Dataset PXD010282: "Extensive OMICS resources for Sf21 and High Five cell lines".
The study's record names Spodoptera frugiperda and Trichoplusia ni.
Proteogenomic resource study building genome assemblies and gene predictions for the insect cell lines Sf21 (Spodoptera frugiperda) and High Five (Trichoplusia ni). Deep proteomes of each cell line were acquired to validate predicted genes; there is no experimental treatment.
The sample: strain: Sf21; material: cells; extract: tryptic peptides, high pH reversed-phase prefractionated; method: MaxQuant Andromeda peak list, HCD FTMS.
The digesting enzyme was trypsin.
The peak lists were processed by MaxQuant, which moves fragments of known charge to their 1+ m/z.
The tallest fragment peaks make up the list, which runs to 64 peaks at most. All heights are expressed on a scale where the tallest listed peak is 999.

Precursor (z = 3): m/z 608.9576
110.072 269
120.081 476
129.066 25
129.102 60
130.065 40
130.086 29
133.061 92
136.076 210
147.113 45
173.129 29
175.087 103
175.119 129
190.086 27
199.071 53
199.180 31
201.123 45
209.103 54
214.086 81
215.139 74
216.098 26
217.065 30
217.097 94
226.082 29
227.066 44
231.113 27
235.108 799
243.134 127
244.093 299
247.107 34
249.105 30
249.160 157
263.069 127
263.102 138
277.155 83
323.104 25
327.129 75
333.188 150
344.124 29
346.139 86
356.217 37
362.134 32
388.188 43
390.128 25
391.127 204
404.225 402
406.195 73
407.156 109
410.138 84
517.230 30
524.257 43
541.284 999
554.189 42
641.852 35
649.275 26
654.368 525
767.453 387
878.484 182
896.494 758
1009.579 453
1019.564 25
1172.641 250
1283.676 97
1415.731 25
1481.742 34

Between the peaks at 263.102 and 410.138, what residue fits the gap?
The spacing of 147.036 matches methionine (M) with oxidation, whose residue mass is 147.035.

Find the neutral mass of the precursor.
Multiplying (m/z − 1.00728) by 3 gives a neutral mass of 1823.851 Da.

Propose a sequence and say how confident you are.
DFM[Oxidation]DQYIEIIHAASR
Match confidence: firm

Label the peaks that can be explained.
- 110.07: Imm-H
- 120.08: Imm-F
- 136.08: Imm-Y
- 175.12: y(1)+
- 209.10: int. HA
- 215.14: int. IE-CO
- 216.10: int. DQ-CO
- 235.11: a(2)+
- 243.13: int. IE
- 244.09: int. DQ
- 249.16: int. YI-CO
- 263.07: int. M[Oxidation]D
- 263.10: b(2)+
- 277.16: int. YI
- 333.19: y(3)+
- 346.14: b(3)-CH4SO+
- 356.22: int. IEI
- 388.19: int. YIE-H2O
- 391.13: int. M[Oxidation]DQ
- 404.23: y(4)+
- 406.20: int. YIE
- 407.16: int. DQY
- 410.14: b(3)+
- 524.26: y(5)-NH3+
- 541.28: y(5)+
- 554.19: int. M[Oxidation]DQY
- 641.85: y(11)-H2O++
- 654.37: y(6)+
- 767.45: y(7)+
- 878.48: y(8)-H2O+
- 896.49: y(8)+
- 1009.58: y(9)+
- 1172.64: y(10)+
- 1283.68: y(11)-NH3+
- 1415.73: y(12)+

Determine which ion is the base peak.
m/z 541.284 corresponds to y(5)+, i.e. the last 5 residues (HAASR), charge 1+.